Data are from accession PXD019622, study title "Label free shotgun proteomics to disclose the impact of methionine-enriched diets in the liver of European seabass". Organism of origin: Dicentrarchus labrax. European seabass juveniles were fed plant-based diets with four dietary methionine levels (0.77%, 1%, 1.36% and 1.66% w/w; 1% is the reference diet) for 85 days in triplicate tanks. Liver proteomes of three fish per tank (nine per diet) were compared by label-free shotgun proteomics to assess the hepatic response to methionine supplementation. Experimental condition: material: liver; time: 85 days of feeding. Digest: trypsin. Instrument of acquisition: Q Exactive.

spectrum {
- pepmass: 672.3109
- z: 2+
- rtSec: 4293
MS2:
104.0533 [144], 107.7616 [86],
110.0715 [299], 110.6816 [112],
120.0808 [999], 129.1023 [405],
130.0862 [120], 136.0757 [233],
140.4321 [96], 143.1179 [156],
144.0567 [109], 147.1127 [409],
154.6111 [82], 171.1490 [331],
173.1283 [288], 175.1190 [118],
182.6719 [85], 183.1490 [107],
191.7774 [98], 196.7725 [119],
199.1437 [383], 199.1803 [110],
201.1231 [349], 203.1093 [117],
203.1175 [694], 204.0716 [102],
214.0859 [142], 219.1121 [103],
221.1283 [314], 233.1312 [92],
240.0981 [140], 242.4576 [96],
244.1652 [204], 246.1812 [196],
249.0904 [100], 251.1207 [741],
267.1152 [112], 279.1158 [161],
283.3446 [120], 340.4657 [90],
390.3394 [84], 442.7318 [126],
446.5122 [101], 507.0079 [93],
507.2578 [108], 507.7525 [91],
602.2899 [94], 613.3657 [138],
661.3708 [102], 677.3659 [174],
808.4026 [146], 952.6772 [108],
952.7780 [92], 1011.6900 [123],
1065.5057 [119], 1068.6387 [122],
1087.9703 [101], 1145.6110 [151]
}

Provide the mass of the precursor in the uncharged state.
The m/z less the proton mass (1.00728), all multiplied by 2, is 1342.607 Da.

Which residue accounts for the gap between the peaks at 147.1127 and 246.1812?
Observed 99.0685, residue mass 99.0684, matched to valine (V).

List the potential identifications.
  FMEQMGINM[Oxidation]VK [0.90]
  FMEQM[Oxidation]GINMVK [0.05]

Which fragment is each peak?
y1 147.1127 | y2 246.1812 | y4 507.2578 | y6 677.3659 | y7 808.4026 | y9 1065.5057 | b2 279.1158 | y1-18 129.1023 | y1-17 130.0862 | y6-64 613.3657 | a2 251.1207 | immonium M 104.0533 | immonium F 120.0808